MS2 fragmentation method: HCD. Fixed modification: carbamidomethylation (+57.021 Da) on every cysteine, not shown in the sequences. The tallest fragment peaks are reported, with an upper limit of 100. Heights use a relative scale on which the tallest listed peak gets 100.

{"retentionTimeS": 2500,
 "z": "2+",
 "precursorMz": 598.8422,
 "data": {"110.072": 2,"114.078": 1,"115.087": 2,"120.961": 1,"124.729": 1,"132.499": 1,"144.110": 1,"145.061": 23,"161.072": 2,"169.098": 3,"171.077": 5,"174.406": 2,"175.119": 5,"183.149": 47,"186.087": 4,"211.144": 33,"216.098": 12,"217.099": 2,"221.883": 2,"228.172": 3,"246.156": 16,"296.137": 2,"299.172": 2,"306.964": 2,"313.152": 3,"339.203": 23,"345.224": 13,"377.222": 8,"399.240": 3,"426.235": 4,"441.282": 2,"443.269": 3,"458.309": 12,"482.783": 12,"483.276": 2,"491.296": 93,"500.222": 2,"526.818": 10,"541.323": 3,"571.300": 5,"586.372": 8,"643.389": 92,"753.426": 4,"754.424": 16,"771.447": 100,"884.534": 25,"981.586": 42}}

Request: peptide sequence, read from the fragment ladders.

The neutral mass of the precursor (m/z 598.8422, 2+) is 1195.670 Da.

y series, reading in from the C-terminus, initial value water plus a proton (19.018):
y1 175.119: +156.101 = R
y2 246.156: +71.037 = A
y3 345.224: +99.068 = V
y4 458.309: +113.085 = L/I
y5 586.372: +128.063 = Q
y6 643.389: +57.017 = G
y7 771.447: +128.058 = Q
y8 884.534: +113.087 = L/I
y9 981.586: +97.052 = P
End of the y ladder to MH+: 215.09 = a gap that fits N + T, or Q + S (order open)

b series, read from the N-terminus, starting from a proton (1.007):
b2 145.061: +144.054 = a gap that fits G + S (order open)
b3 216.098: +71.037 = A
b4 313.152: +97.054 = P
b5 426.235: +113.083 = L/I

Reading, N- to C-terminus: (144.054 Da)APLQGQLVAR (unresolved stretches are given as masses). L = Leu or Ile.

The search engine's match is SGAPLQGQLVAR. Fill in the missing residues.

144.054 = SG (calculated 144.053)
The peptide's calculated mass is 1195.667 Da.

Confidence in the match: 0.99
Fragment ions: 145.061 b2, 169.098 int AP, 175.119 y1, 183.149 int PL-CO, 186.087 int QG, 211.144 int PL, 216.098 b3, 217.099 b3 iso1, 246.156 y2, 299.172 int LQG, 313.152 b4, 339.203 int PLQ, 345.224 y3, 426.235 b5, 441.282 y4-NH3, 458.309 y4, 482.783 y9-NH3++, 491.296 y9++, 526.818 y10++, 586.372 y5, 643.389 y6, 754.424 y7-NH3, 771.447 y7, 884.534 y8, 981.586 y9